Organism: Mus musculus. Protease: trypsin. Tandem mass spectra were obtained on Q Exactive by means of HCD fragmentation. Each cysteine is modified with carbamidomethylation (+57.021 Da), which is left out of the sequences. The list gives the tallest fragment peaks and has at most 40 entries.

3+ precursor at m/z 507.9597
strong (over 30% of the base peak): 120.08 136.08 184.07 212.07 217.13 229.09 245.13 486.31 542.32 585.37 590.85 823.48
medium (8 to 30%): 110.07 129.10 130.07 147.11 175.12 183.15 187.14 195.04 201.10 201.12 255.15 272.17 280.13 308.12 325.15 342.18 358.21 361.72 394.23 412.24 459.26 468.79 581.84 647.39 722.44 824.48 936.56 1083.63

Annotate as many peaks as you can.
y_10 2+ at 590.85, b_2 at 229.09, int(PF) at 245.13, b_2-NH3 at 212.07, y_7 at 823.48, immonium F at 120.08, int(PF-CO) at 217.13, y_5 at 585.37, y_9 2+ at 542.32, y_4 at 486.31, b_3 at 342.18, y_6 at 722.44, immonium H at 110.07, y_7 2+ at 412.24, y_8 at 936.56, y_8 2+ at 468.79, int(VT) at 201.12, int(LPF) at 358.21, y_2 at 272.17, y_1 at 175.12, y_6 2+ at 361.72, a_2 at 201.10, y_10-H2O 2+ at 581.84, y_2-NH3 at 255.15, y_11 2+ at 647.39, b_3-NH3 at 325.15, y_10 3+ at 394.23, y_9 at 1083.63, int(PFLT) at 459.26

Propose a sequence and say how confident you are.
* NNLPFLTHVTLPR [99%]